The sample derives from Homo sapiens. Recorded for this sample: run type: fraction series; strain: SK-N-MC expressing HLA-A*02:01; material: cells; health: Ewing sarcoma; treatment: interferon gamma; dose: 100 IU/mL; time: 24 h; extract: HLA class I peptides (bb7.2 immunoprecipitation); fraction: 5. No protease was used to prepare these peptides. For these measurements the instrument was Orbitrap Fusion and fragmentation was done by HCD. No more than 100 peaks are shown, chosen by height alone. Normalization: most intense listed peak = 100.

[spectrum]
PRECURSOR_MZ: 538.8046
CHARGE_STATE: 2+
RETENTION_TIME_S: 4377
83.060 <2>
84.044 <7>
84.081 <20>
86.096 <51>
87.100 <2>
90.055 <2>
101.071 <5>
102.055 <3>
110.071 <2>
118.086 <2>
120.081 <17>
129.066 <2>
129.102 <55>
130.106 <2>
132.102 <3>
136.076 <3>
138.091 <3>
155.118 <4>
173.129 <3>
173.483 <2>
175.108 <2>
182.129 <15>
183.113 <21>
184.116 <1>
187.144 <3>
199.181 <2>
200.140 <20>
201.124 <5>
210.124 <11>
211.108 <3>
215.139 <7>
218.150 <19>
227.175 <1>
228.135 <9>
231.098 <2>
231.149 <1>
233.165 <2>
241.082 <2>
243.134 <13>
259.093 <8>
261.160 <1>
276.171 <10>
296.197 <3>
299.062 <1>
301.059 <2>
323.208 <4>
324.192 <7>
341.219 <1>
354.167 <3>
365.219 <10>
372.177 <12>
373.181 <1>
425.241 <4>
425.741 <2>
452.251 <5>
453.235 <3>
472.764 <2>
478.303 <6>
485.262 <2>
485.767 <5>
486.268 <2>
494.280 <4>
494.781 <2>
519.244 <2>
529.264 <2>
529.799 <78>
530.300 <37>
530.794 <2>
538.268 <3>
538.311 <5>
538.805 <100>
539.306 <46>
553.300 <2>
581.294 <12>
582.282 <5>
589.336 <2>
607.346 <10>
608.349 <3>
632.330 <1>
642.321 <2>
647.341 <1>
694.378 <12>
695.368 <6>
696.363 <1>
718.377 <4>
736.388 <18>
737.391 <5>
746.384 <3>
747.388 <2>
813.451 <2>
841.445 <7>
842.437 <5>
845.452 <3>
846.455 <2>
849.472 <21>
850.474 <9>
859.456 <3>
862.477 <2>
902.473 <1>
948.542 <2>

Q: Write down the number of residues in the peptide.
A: Its length is 9 residues.

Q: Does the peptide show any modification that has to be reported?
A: No, none.

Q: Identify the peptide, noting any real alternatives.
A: QVIEELFKA
Confidence: high, 99%
Close rivals: -

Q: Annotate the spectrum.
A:
* 538.805 = precursor++
* 529.799 = precursor-H2O++
* 86.096 = imm. L/I
* 539.306 = precursor++ isotope
* 530.300 = precursor-H2O++ isotope
* 849.472 = y7
* 200.140 = a2
* 84.081 = imm. K-NH3
* 218.150 = y2
* 736.388 = y6
* 120.081 = imm. F
* 243.134 = int(IE)
* 581.294 = b5-H2O
* 694.378 = b6-H2O
* 372.177 = int(IEE)
* 210.124 = b2-H2O
* 607.346 = y5
* 276.171 = int(FK)
* 365.219 = y3
* 228.135 = b2
* 850.474 = y7 isotope
* 259.093 = int(EE)
* 324.192 = b3-NH3
* 841.445 = b7-H2O
* 84.044 = imm. E-H2O
* 215.139 = int(IE-CO)
* 695.368 = b6-NH3
* 478.303 = y4
* 485.767 = b8-NH3++
* 842.437 = b7-NH3
* 737.391 = y6 isotope
* 201.124 = y2-NH3
* 101.071 = a1
* 582.282 = b5-NH3
* 452.251 = b4-H2O
* 425.241 = y7++
* 494.280 = b8++
* 718.377 = y6-H2O
* 323.208 = b3-H2O
* 102.055 = imm. E
* 354.167 = int(IEE-H2O)
* 453.235 = b4-NH3
* 211.108 = b2-NH3
* 859.456 = b7
* 608.349 = y5 isotope
* 241.082 = int(EE-H2O)
* 486.268 = b8-NH3++ isotope
* 485.262 = int(IEEL)
* 90.055 = y1
* 87.100 = imm. L/I isotope
* 519.244 = int(EELF)
* 425.741 = y7++ isotope
* 494.781 = b8++ isotope
* 589.336 = y5-H2O
* 948.542 = y8
* 233.165 = int(LF-CO)
* 231.098 = int(EE-CO)
* 261.160 = int(LF)
* 341.219 = b3
* 373.181 = int(IEE) isotope

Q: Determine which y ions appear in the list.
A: y1, y2, y3, y4, y5, y6, y7 and y8.

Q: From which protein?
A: Asparaginyl-tRNA synthetase (NARS2, Q96I59), residues 274 to 282.